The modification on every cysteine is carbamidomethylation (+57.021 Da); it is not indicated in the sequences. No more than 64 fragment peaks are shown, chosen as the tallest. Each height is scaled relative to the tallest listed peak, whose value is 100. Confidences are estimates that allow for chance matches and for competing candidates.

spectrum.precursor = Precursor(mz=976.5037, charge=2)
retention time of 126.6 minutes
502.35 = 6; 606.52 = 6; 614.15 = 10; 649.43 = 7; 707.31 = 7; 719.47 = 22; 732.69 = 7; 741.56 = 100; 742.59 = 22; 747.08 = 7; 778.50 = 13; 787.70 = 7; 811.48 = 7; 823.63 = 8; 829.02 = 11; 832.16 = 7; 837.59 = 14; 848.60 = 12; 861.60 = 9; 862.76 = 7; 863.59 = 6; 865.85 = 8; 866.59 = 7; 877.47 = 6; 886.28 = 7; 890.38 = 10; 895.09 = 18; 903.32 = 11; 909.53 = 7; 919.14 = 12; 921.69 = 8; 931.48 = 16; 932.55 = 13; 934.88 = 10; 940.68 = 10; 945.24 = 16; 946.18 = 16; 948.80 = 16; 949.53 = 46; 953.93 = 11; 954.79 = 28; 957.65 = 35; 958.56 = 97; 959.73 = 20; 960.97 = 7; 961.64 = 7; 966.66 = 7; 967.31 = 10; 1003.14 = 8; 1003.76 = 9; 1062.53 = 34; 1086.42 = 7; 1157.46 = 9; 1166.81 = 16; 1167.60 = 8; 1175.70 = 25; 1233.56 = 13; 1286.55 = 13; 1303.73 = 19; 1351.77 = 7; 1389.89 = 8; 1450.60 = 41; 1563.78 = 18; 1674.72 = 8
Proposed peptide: YPQLFQLLTELENESK
Assignment confidence: 99%
Elemental formula: C89H138N20O29 | Precursor mass error: -0.5 ppm | Intensity explained: 33% | Bond coverage: 10 of 15 | Taxon: Saccharomyces cerevisiae | Order not shown by the fragments: P2-Q3, E12-K16
Peak identities: 606.52 y5; 719.47 y6; 848.60 y7; 949.53 y8; 1062.53 y9; 1175.70 y10; 1303.73 y11; 1450.60 y12; 1563.78 y13; 895.09 y15++; 502.35 b4; 649.43 b5; 890.38 b7; 1003.76 b8; 1233.56 b10; 931.48 y8-H2O; 837.59 y14-H2O++; 967.31 precursor-H2O++

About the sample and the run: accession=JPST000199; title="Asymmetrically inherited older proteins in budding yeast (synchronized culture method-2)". The specimen is from Saccharomyces cerevisiae. For digestion, trypsin was used. Recorded on LTQ Orbitrap. Low-resolution MS/MS; allow 0.5 m/z on fragment masses.